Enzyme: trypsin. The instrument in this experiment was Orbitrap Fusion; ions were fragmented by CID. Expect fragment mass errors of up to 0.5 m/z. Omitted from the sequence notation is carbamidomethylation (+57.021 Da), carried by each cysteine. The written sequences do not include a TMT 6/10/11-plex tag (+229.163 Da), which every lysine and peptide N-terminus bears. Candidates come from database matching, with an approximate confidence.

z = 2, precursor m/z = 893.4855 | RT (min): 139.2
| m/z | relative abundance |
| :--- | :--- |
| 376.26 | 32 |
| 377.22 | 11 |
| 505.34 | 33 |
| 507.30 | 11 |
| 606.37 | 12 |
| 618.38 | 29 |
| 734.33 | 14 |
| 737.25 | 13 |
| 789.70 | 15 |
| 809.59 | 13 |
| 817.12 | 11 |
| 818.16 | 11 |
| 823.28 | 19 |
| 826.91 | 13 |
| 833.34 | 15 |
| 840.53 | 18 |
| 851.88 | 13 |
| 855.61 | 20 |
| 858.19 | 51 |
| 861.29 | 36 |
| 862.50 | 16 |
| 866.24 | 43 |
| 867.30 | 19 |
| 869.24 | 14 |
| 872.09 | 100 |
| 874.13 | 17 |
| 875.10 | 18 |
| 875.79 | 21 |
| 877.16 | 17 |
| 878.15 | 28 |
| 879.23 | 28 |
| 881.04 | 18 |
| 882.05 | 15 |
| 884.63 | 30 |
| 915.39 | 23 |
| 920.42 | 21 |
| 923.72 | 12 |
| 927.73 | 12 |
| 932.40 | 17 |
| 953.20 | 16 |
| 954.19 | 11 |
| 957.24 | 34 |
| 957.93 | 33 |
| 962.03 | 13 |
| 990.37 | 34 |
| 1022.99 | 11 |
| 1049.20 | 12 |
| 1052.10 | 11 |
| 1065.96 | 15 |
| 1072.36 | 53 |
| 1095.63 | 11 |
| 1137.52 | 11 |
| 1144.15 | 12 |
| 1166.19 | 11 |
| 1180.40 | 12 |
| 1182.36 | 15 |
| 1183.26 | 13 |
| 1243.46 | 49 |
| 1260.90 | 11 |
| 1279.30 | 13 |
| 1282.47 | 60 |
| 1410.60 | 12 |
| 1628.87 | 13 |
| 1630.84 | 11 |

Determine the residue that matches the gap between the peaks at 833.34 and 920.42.
Subtraction gives 87.08, which matches the residue mass of serine (S) (87.03).

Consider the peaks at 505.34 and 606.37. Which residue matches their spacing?
A difference of 101.03 is observed; it matches threonine (T), residue mass 101.05.

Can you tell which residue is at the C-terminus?
Lysine, K.

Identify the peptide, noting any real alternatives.
* FQTMESVNLMK - 99%

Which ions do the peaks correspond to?
376.26 [y1]; 505.34 [b2]; 507.30 [y2]; 606.37 [b3]; 734.33 [y4]; 737.25 [b4]; 833.34 [y5]; 866.24 [b5]; 867.30 [b5 isotope]; 884.63 [precursor-H2O^2]; 920.42 [y6]; 1180.40 [y8]; 1410.60 [b10]

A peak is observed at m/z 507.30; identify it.
m/z 507.30 is assigned as y2, that is, the last 2 residues (MK), charge 1+.

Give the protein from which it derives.
Platelet-activating factor acetylhydrolase 2, cytoplasmic (PAFAH2, Q99487), residues 285 to 295.

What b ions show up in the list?
b2, b3, b4, b5 and b10.